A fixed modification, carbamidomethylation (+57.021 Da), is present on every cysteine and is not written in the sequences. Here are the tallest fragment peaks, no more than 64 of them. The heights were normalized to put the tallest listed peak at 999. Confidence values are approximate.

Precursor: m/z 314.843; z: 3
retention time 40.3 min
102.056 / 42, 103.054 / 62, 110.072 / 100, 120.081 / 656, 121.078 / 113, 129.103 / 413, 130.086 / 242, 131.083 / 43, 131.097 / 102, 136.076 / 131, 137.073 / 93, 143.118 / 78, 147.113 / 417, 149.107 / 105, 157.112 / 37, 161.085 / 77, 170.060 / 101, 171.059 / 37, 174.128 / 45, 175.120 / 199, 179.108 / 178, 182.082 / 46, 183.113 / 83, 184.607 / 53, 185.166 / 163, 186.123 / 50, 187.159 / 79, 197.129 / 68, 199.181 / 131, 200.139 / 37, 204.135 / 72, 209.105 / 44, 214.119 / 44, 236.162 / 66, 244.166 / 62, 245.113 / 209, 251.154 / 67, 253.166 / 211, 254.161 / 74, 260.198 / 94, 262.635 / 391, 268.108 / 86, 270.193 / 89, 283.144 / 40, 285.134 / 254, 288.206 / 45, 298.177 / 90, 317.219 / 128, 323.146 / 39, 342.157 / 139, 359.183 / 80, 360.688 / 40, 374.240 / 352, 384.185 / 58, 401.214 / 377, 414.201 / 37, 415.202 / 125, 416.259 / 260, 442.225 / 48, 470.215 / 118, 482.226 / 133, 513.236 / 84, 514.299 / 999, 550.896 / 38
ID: FHGQVGGLK
P(correct): 99%
Cleavages seen: 7 of 8; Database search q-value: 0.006; Neutral mass: 941.507 Da; Order not fixed by the main ion series: F1-H2
Ion assignments: 110.072 [Imm-H], 120.081 [Imm-F], 129.103 [y1-H2O+], 130.086 [y1-NH3+], 147.113 [y1+], 179.108 [y4-NH3++], 214.119 [int VGG], 260.198 [y2+], 285.134 [b2+], 317.219 [y3+], 323.146 [int HGQ], 342.157 [b3+], 374.240 [y4+], 470.215 [b4+]

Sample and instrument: The biological source of the sample is Physcomitrium patens. Sample details: material: protonema; treatment: high light; time: 1 h; mixed genotypes: wild type background (plastid roGFP2 sensor line) and gr1 knockout. Digestion enzyme: trypsin. Acquired on Q Exactive with HCD.